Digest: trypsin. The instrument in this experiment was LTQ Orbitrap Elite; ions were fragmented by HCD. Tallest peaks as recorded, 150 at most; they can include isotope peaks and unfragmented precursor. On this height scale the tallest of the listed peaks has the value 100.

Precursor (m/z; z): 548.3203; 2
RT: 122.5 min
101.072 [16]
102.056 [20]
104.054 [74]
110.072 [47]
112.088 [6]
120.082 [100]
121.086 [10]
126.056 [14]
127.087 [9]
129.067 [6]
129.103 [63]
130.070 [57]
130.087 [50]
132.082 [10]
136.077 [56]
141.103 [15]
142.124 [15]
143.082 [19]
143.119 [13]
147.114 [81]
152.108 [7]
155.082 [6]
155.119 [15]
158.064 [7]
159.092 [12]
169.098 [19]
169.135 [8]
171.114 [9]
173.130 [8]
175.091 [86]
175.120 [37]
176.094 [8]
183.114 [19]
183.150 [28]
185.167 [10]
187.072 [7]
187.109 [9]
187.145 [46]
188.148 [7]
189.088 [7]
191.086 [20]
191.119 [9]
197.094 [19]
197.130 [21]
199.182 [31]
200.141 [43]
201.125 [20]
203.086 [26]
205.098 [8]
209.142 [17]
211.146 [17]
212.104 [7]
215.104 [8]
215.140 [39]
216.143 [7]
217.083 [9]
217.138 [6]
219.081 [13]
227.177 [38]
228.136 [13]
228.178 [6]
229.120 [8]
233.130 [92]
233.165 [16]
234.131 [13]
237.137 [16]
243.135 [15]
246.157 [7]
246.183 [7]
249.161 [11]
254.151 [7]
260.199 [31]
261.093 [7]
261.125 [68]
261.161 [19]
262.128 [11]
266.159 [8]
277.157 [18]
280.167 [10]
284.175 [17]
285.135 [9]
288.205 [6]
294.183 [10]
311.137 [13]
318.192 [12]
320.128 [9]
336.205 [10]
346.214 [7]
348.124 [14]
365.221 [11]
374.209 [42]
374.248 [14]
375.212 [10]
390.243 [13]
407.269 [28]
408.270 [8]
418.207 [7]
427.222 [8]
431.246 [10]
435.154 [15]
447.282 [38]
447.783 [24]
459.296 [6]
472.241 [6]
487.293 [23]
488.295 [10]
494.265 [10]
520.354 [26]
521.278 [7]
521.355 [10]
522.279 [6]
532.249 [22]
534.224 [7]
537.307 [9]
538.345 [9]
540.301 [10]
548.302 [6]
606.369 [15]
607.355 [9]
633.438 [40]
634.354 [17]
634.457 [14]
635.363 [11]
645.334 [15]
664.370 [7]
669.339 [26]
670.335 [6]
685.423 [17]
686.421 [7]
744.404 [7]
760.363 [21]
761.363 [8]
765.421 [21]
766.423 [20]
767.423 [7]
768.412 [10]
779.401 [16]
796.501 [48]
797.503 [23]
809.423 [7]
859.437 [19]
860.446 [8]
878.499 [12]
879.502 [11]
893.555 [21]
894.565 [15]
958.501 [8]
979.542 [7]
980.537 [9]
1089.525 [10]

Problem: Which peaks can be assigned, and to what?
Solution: y1+ = 147.114; y2+ = 260.199; y3+ = 407.269; y4+ = 520.354; y5+ = 633.438; y6+ = 796.501; y7+ = 893.555; y7++ = 447.282; b2+ = 203.086; y1-H2O+ = 129.103; y1-NH3+ = 130.087; y3-NH3+ = 390.243; a2+ = 175.091; internal PYI = 374.209; internal ILF = 374.248; internal PYIL = 487.293; internal YILF = 537.307; imm. M = 104.054; imm. F = 120.082; imm. Y = 136.077; imm. F M+1 = 121.086; a2+ M+1 = 176.094; internal PYI M+1 = 375.212; y3+ M+1 = 408.270; y7++ M+1 = 447.783; internal PYIL M+1 = 488.295; y4+ M+1 = 521.355; y6+ M+1 = 797.503; y7+ M+1 = 894.565

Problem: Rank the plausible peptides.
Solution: MAPYILFIK [firm]
Another precursor seems to contribute: LTISAIEAFK (2+, m/z 546.82): b2+ = 215.140; y2+ = 294.183; y3+ = 365.221; y4+ = 494.265; y7+ = 765.421; y8+ = 878.499